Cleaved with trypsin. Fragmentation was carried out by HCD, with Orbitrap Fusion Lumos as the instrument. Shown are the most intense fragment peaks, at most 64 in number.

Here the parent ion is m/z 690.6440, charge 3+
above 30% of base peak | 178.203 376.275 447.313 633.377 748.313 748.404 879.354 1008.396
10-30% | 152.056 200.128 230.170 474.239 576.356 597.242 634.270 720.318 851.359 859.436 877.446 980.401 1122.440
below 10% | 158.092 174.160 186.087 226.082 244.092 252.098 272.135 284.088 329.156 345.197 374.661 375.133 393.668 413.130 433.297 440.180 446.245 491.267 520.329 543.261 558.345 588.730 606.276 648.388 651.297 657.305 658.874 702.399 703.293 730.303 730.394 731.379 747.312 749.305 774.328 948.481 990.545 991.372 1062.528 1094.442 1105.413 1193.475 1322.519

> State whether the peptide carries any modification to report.
Yes, list a TMT 6/10/11-plex tag on the N-terminus, carbamidomethylation on C3, deamidation on N10 and a TMT 6/10/11-plex tag on K14.

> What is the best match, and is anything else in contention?
  [TMT6plex]-DEC[Carbamidomethyl]NMENAEN[Deamidated]GEAK[TMT6plex], probability 99%

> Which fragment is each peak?
b4	748.313
y2	447.313
y5	748.404
y1	376.275
b5	879.354
y4	633.377
b6	1008.396
b3	634.270
whole tag	230.170
y6	877.446
b7	1122.440
b2	474.239
a5	851.359
y3	576.356
a4	720.318
a6	980.401
y6-H2O	859.436
b1	345.197
a3	606.276
y5-H2O	730.394
internal EN-H2O	226.082
b8	1193.475
y8	1062.528
y7	948.481
y5-NH3	731.379
b7-NH3	1105.413
a2	446.245
internal NA	186.087
b4-H2O	730.303
y3-H2O	558.345
b6-NH3	991.372
a7	1094.442
internal NA-CO	158.092
internal NME	375.133
b9	1322.519
internal EN	244.092